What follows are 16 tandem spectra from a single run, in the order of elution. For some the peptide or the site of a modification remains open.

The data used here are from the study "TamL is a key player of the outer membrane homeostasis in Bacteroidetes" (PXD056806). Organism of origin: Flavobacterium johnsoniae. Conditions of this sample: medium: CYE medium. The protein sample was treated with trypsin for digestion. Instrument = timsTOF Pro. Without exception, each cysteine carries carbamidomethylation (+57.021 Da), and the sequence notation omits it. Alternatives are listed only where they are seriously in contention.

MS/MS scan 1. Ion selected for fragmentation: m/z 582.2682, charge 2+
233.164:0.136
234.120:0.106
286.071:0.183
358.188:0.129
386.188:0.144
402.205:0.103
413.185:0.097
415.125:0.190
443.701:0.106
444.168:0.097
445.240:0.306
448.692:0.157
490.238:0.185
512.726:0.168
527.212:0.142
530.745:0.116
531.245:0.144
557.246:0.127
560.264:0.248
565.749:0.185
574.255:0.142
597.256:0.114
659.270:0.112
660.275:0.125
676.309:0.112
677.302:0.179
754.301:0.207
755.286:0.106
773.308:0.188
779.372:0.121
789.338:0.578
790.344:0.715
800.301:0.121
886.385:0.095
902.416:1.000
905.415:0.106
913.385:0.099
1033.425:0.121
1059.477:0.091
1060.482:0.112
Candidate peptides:
* NFLNDDNSPK: 90%
Assignments:
902.416: y8
789.338: y7
445.240: y4
560.264: y5
234.120: a2

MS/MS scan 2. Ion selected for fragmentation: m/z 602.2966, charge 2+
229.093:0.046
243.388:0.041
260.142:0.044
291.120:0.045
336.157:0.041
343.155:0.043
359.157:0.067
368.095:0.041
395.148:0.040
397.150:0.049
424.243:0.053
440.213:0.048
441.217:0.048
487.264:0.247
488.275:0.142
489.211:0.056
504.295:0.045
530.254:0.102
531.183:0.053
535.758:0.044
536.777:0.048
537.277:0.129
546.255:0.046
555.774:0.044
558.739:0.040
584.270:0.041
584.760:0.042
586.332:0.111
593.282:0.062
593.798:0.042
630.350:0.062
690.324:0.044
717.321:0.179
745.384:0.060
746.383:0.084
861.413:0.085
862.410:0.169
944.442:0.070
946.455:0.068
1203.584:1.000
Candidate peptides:
* MKDNEVPWGK: 99%
Assignments:
1203.584: precursor
487.264: y4
717.321: b6
586.332: y5
944.442: y8
593.282: precursor-H2O^2
489.211: b4
440.213: NEVP internal
536.777: y9^2
260.142: b2

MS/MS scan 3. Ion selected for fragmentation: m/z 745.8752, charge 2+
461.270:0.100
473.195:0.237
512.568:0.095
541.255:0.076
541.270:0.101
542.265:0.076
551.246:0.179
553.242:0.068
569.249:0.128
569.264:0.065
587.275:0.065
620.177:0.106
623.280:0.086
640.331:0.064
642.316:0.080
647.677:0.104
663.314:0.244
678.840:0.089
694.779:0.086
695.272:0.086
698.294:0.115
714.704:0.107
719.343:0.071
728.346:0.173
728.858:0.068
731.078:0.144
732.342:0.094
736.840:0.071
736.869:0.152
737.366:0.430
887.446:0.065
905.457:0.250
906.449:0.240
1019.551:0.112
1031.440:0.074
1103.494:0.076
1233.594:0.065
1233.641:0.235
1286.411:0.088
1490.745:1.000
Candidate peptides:
* QENTIELSDSQVK: 90%
Assignments:
737.366: precursor-NH3^2
905.457: y8
473.195: b4
1233.641: y11
736.869: precursor-H2O^2
569.249: b5-NH3
698.294: b6-NH3
461.270: y4
887.446: y8-H2O

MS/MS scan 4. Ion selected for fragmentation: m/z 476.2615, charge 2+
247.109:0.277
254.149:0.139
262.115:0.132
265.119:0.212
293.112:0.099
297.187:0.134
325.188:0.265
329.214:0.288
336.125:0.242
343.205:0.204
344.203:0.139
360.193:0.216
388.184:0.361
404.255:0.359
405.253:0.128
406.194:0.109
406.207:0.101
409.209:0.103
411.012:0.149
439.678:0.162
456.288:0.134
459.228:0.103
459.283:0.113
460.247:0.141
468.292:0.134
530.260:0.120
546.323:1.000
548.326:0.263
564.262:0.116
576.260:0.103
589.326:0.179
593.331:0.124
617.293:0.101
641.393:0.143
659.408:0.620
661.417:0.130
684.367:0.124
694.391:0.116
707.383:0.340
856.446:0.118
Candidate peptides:
* EYLAASLKG: 90%
Assignments:
546.323: y6
659.408: y7
388.184: b3-H2O
404.255: y4
265.119: a2
641.393: y7-H2O
530.260: b5-H2O
406.194: b3
459.228: b4-H2O
617.293: b6-H2O
293.112: b2

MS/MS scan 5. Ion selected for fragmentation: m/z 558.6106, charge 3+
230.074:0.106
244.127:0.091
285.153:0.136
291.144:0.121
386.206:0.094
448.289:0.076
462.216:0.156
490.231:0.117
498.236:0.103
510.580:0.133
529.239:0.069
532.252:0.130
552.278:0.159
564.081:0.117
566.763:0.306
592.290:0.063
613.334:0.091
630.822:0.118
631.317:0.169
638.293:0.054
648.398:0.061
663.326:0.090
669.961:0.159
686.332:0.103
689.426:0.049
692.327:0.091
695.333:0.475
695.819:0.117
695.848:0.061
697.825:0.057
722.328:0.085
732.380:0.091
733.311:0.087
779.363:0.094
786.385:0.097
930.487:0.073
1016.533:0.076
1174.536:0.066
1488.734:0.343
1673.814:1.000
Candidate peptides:
* NAVEKAMSYAYRDR: 90%
Assignments:
1673.814: precursor
695.333: y11^2
1488.734: y12
566.763: y9^2
285.153: b3
630.822: y10^2
686.332: y11-H2O^2
613.334: b6
663.326: y5-NH3
592.290: y4-NH3

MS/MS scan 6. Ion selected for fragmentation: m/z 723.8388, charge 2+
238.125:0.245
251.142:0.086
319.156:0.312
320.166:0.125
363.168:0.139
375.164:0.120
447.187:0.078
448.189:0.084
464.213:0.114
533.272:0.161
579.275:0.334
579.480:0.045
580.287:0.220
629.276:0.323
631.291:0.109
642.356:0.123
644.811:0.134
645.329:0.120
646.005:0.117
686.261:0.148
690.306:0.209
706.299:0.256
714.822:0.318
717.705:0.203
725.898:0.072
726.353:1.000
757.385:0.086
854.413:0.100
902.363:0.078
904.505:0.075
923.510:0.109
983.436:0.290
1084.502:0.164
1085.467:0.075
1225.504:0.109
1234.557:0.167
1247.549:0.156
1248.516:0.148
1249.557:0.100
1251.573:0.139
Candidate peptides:
* QAYTEFQPYDGK: 90%
Assignments:
579.275: y5
714.822: precursor-H2O^2
319.156: y3
983.436: y8
690.306: y6-NH3
1084.502: y9
1247.549: y10
363.168: b3
464.213: b4
1225.504: b10-H2O
854.413: y7
447.187: b4-NH3

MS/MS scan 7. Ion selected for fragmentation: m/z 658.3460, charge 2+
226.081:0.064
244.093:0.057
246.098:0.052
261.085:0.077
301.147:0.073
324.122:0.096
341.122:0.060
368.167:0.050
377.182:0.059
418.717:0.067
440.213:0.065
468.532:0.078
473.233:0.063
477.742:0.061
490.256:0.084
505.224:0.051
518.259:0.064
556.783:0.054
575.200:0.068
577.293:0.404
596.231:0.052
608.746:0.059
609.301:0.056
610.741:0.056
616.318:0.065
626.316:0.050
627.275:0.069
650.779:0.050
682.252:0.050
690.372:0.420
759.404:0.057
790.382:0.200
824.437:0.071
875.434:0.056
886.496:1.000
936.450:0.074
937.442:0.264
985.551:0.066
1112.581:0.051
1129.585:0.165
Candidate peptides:
* SVNEPVISEVSR: 99%
Assignments:
886.496: y8
690.372: y6
577.293: y5
1129.585: y10
490.256: y4
301.147: b3
440.213: VNEP internal
226.081: NE-H2O internal
473.233: y4-NH3
244.093: NE internal
556.783: y10-NH3^2
626.316: b6

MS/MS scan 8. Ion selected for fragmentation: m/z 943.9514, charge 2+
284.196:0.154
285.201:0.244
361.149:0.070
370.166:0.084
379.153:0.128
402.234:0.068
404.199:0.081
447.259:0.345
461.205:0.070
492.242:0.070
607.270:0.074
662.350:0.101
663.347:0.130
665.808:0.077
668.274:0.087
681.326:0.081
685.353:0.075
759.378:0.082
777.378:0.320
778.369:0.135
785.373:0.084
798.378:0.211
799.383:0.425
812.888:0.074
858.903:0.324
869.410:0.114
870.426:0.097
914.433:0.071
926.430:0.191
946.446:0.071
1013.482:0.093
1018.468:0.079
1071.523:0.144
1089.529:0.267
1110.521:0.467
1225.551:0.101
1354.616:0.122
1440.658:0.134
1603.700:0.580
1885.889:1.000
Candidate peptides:
* AVLYSQDPGSAPNGGYYK: 90%
Assignments:
1603.700: y15
1110.521: y11
447.259: b4
858.903: y16^2
777.378: b7
1089.529: b11
798.378: y7
284.196: b3
1071.523: b11-H2O
1440.658: y14
869.410: y8
662.350: b6
1225.551: y12
1013.482: y10
759.378: b7-H2O
1018.468: b10
914.433: b9-NH3
492.242: LYSQ internal

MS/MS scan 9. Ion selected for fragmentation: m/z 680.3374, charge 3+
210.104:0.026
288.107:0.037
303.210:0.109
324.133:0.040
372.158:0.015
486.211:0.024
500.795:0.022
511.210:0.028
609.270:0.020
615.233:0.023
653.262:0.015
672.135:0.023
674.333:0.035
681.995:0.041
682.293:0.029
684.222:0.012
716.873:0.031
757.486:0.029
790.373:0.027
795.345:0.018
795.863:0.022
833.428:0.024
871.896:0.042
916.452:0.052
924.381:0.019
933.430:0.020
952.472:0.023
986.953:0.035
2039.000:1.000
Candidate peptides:
* HADWVGEEDRIGELEKR: 90%
Assignments:
303.210: y2
324.133: b3
674.333: precursor-H2O^3
511.210: b9-H2O^2
500.795: y8^2
795.863: b14-NH3^2
609.270: b5
924.381: b8
795.345: b7

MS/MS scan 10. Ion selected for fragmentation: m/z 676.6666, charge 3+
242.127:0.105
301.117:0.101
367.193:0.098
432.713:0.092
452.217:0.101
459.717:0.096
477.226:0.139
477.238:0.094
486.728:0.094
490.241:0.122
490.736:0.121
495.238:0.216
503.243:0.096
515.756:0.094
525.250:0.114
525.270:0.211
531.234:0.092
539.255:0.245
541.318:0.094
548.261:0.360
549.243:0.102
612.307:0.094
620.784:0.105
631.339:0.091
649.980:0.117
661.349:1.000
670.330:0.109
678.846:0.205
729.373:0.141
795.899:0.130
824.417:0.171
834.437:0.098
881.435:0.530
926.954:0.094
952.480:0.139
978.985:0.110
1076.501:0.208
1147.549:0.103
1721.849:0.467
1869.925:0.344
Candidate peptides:
* ASFDQRGVSGAAGYIADNTK: 90%
Assignments:
661.349: y6
881.435: y8
548.261: y5
1869.925: y18
1076.501: b11
824.417: y7
477.226: y4
952.480: y9
795.899: y16-NH3^2
978.985: y19^2
1147.549: b12
301.117: ADN internal
503.243: b10^2
926.954: y18-NH3^2
432.713: y8-NH3^2
531.234: y5-NH3

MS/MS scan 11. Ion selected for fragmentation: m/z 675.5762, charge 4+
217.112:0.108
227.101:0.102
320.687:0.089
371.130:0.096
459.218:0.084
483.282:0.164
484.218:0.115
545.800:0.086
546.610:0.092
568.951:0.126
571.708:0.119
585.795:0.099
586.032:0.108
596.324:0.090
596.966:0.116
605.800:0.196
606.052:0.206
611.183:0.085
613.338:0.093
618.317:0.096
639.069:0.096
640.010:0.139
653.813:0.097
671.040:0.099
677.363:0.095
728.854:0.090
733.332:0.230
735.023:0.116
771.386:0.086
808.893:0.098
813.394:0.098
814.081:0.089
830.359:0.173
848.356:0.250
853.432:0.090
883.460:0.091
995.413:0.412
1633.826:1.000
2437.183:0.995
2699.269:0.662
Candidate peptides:
* FDPHTSYFAPEEKDRFDVNISGK: 60%
Assignments:
1633.826: y14
2437.183: y21
2699.269: precursor
995.413: b8
848.356: b7
733.332: PHTSYF internal
830.359: b7-H2O
568.951: y15^3
735.023: y19^3
227.101: PE internal
808.893: y14-NH3^2

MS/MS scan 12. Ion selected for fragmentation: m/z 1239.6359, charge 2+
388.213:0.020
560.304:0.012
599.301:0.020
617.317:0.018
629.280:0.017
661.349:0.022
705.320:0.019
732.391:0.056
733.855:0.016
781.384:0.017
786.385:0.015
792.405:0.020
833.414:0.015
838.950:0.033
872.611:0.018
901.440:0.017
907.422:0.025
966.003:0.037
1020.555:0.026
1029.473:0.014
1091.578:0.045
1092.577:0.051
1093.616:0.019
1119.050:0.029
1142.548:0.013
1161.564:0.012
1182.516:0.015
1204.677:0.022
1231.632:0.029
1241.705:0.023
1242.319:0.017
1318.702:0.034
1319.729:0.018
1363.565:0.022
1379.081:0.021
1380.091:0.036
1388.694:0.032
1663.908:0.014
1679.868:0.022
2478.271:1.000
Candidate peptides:
* IELSSSAETEINLPYVTATASGPK: 90%
Assignments:
2478.271: precursor
732.391: y8
1092.577: y11 M+1
1091.578: y11
966.003: y19-H2O^2
1318.702: y13
599.301: b6-H2O
617.317: b6
1029.473: b10-H2O
1142.548: b11-H2O
560.304: y6

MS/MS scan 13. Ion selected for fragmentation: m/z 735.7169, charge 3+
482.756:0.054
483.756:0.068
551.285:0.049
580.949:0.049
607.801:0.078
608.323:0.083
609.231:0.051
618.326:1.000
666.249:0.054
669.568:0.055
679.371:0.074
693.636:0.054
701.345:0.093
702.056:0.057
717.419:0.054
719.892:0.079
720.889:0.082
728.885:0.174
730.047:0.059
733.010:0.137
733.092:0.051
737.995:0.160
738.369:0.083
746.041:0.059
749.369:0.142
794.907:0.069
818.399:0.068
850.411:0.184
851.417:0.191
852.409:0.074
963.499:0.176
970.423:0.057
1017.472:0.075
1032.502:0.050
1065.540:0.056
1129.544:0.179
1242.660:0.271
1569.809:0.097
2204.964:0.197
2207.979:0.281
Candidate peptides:
* IKDGWTDVDVIITMPAVM[+15.9949]GK: 90%
Assignments:
618.326: y6
851.417: y8 M+1
850.411: y8
1129.544: b10
963.499: y9
728.885: b13^2
749.369: y7
1569.809: b14-H2O
719.892: b13-H2O^2
794.907: y15-NH3^2
730.047: precursor-NH3^3

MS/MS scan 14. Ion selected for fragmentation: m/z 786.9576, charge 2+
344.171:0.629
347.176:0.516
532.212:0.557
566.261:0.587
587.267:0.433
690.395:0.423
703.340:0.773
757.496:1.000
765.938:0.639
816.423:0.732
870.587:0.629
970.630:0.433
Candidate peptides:
* TELMEVIGLALQKK: 60%
Assignments:
757.496: y7
703.340: b6
816.423: b7
870.587: y8

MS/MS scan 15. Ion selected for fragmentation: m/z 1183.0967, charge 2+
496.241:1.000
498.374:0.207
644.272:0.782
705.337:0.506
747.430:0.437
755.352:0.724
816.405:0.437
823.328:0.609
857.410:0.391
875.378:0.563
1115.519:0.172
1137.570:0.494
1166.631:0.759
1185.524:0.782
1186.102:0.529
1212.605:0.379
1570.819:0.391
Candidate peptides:
* NELSAEETQILTQLADLGYEK: 60%
Assignments:
496.241: y4
1137.570: y10
1570.819: b14
1115.519: b10

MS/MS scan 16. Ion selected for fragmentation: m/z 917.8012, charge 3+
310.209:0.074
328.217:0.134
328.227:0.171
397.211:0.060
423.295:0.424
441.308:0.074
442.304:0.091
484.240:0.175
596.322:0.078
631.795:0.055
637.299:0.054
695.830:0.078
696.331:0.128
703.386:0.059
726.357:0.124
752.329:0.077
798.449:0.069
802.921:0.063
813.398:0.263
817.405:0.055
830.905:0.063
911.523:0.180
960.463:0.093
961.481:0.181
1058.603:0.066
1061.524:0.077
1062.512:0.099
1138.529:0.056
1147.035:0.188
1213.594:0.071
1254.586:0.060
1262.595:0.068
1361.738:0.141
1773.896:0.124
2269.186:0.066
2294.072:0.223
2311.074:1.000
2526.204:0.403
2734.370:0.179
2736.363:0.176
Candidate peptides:
* IITIPDYIFDGLQNSTFSEISYSK: 90%
Assignments:
2311.074: y20
423.295: b4-H2O
813.398: y7
2294.072: y20-NH3
1147.035: y20-H2O^2
911.523: b8-H2O
484.240: y4
328.227: b3
1361.738: b12
696.331: y12^2 M+1
726.357: y6
1773.896: b16-H2O
960.463: y8
695.830: y12^2
1061.524: y9
310.209: b3-H2O
441.308: b4
798.449: b7-H2O
1262.595: y11
1058.603: b9-H2O
397.211: y3
1254.586: y22-NH3^2
631.795: y11^2